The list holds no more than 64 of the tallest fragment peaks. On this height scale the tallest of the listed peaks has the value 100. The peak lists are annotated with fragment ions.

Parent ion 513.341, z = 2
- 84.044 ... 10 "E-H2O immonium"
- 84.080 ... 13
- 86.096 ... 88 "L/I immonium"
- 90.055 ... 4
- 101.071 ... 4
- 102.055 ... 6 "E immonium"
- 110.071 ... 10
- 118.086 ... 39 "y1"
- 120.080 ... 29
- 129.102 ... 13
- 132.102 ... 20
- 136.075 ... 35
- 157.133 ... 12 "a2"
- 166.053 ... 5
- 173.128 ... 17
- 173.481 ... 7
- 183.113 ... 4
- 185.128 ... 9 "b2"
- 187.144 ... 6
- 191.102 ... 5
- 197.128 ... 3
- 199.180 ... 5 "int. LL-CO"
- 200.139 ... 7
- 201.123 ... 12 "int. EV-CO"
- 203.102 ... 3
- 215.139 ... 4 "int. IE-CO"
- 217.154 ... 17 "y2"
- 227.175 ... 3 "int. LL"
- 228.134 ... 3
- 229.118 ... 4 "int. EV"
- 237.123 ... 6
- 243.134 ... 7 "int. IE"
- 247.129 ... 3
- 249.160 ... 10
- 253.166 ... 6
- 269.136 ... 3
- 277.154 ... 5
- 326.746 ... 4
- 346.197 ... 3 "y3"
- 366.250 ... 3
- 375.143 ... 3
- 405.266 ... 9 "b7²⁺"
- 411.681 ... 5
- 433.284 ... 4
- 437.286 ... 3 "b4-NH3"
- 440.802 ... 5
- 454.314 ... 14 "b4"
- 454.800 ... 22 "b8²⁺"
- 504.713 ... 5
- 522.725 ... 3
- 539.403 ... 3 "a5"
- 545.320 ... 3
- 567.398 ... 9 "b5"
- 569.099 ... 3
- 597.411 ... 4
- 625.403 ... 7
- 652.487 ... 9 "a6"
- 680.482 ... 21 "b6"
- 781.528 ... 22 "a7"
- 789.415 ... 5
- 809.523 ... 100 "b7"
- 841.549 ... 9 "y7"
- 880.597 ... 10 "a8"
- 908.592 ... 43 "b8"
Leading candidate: ALLRIIEVV (very high)
Modifications: none; Calculated mass: 1024.6645 Da; Intensity explained: 64%; Source protein: SEC14-like protein 1 (SEC14L1, Q92503); Location: 413-421; Species: Homo sapiens; Observed mass: 1024.667 Da

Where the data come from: Species sampled: Homo sapiens. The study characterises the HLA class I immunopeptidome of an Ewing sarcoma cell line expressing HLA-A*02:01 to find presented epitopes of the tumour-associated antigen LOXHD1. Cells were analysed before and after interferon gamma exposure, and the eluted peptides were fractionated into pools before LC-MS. The sample: run type: fraction series; strain: SK-N-MC expressing HLA-A*02:01; material: cells; health: Ewing sarcoma; treatment: interferon gamma; dose: 100 IU/mL; time: 24 h; extract: HLA class I peptides (bb7.2 immunoprecipitation); fraction: 6. Keep in mind that nobody digested this sample with a protease before measuring it. Setup: Orbitrap Fusion, HCD.